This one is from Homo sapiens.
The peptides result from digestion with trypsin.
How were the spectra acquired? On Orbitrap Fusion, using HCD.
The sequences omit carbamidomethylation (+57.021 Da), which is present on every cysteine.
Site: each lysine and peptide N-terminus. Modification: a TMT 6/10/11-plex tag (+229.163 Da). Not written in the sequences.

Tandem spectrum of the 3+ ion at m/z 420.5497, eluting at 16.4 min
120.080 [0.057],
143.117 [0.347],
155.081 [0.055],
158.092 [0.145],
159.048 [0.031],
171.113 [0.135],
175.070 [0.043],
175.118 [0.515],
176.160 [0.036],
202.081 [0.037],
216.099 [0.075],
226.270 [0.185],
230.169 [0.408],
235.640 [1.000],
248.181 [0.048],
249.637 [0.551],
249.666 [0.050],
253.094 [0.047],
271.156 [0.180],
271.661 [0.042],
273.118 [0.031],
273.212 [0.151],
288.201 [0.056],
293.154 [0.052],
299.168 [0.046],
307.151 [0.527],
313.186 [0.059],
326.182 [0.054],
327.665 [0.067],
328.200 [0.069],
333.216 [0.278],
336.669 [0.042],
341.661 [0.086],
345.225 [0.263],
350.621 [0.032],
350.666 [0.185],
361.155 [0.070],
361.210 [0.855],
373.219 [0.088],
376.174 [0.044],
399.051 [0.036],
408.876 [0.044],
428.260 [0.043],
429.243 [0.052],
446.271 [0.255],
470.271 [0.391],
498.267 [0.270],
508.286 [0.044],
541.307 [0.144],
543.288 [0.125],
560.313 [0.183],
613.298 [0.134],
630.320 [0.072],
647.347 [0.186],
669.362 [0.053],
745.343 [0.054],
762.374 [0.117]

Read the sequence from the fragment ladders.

In neutral form, the 3+ precursor at m/z 420.5497 has a mass of 1258.627 Da.

The y-ion series, read from the C-terminus, with a start of 19.018 (water plus a proton):
y1 175.118: +156.100 = R
y2 288.201: +113.083 = L/I
y3 345.225: +57.024 = G
y4 446.271: +101.046 = T
y5 560.313: +114.042 = N
y6 647.347: +87.034 = S
y7 762.374: +115.027 = D
From the final y ion to the whole peptide (MH+): 497.26 = maybe H + M, after taking off the terminal +229.16; order not shown

b-ion series, N-terminus onward, starting at 1.007 (a proton):
b1 361.210: +360.203 = M with the terminal +229.16
b2 498.267: +137.057 = H
b3 613.298: +115.031 = D

The peptide in the match is MHDSNTGIR, at 1258.629 Da by calculation. These steps cannot tell L from I.

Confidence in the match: 99%
Fragment assignments: 175.118 [y1] | 288.201 [y2] | 345.225 [y3] | 446.271 [y4] | 560.313 [y5] | 647.347 [y6] | 762.374 [y7] | 361.210 [b1] | 498.267 [b2] | 249.637 [b2^2] | 613.298 [b3] | 307.151 [b3^2] | 350.666 [b4^2] | 158.092 [y1-NH3] | 328.200 [y3-NH3] | 428.260 [y4-H2O] | 429.243 [y4-NH3] | 543.288 [y5-NH3] | 630.320 [y6-NH3] | 745.343 [y7-NH3] | 341.661 [b4-H2O^2] | 333.216 [a1] | 470.271 [a2] | 143.117 [internal GI-CO] | 171.113 [internal GI] | 202.081 [internal SN] | 216.099 [internal NT] | 253.094 [internal HD] | 273.118 [internal NTG] | 230.169 [intact tag]